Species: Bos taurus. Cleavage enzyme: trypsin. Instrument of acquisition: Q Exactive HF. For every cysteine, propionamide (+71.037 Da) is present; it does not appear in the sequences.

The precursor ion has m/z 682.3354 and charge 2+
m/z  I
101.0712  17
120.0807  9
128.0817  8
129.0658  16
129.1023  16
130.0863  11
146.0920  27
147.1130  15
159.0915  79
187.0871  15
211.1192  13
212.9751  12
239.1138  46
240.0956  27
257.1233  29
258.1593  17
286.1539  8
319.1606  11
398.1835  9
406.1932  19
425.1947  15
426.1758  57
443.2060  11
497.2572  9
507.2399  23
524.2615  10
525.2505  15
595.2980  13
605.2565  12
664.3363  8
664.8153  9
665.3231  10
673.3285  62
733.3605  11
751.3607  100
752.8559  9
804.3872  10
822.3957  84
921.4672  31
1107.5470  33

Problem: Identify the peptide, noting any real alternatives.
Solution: QQWVAPFTSGDK, probability 99%

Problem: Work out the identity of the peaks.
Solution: a1 = 101.0712; imm(F) = 120.0807; y1-H2O = 129.1023; y1-NH3 = 130.0863; y1 = 147.1130; imm(W) = 159.0915; b2-H2O = 239.1138; b2-NH3 = 240.0956; b2 = 257.1233; int(WV-CO) = 258.1593; int(WV) = 286.1539; y3 = 319.1606; y4 = 406.1932; b3-H2O = 425.1947; b3-NH3 = 426.1758; b3 = 443.2060; y5 = 507.2399; b4-H2O = 524.2615; b4-NH3 = 525.2505; b5-H2O = 595.2980; int(PFTSGD) = 605.2565; prec-H2O++ = 673.3285; y7 = 751.3607; y8-H2O = 804.3872; y8 = 822.3957; y9 = 921.4672; y10 = 1107.5470

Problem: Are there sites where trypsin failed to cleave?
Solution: Count: 0.

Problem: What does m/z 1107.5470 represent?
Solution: It is y10 at m/z 1107.5470: the last 10 residues (WVAPFTSGDK), charge 1+.